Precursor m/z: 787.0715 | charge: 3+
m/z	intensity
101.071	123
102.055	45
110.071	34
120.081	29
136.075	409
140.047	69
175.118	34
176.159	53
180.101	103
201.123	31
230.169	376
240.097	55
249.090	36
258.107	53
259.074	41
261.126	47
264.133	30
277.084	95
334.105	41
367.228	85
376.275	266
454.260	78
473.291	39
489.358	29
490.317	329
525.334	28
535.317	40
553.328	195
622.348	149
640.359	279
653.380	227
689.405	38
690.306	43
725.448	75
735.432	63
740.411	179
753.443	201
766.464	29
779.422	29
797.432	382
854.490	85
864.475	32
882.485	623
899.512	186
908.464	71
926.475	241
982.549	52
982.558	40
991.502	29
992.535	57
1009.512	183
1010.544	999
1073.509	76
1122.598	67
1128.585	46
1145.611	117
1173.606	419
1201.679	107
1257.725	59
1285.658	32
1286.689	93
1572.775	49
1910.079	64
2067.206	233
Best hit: (tmt)-HSVSLEQYLM(ox)EGSYNK(tmt) (confidence 0.99)
Elemental formula: C98[13C]8H165N23[15N]2O33S; Matched intensity: 85%; Backbone bonds with an ion: 15 of 15; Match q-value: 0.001; Protein: 26S proteasome non-ATPase regulatory subunit 8 (NEMVEDRAFT_v1g190193, A7SIL7); Protein positions: 146-161; Species: Nematostella vectensis; Precursor neutral mass: 2358.193 Da; Order not fixed by the main ion series: none
Assigned peaks:
- immonium Q, 101.071
- immonium E, 102.055
- immonium H, 110.071
- immonium Y, 136.075
- int SL, 201.123
- tag ion, 230.169
- int EQ-H2O, 240.097
- int M(ox)E-CO, 249.090
- int EQ, 258.107
- int M(ox)E-H2O, 259.074
- int LM(ox), 261.126
- int M(ox)E, 277.084
- int M(ox)EG, 334.105
- b(1), 367.228
- y(1), 376.275
- b(2), 454.260
- y(2)-NH3, 473.291
- y(2), 490.317
- a(3), 525.334
- b(3)-H2O, 535.317
- b(3), 553.328
- b(4)-H2O, 622.348
- b(4), 640.359
- y(3), 653.380
- a(5), 725.448
- b(5)-H2O, 735.432
- y(4), 740.411
- b(5), 753.443
- y(5)-H2O, 779.422
- y(5), 797.432
- a(6), 854.490
- b(6)-H2O, 864.475
- b(6), 882.485
- y(6)-H2O, 908.464
- y(6), 926.475
- a(7), 982.549
- b(7)-H2O, 992.535
- y(7)-CH4SO, 1009.512
- b(7), 1010.544
- y(7), 1073.509
- y(8)-CH4SO, 1122.598
- a(8), 1145.611
- b(8), 1173.606
- y(9)-CH4SO, 1285.658
- b(9), 1286.689

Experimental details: Origin (species): Nematostella vectensis. Experimental condition: material: decellularized mesoglea (extracellular matrix). Proteolytic enzyme: trypsin. Mass spectrometer: Q Exactive.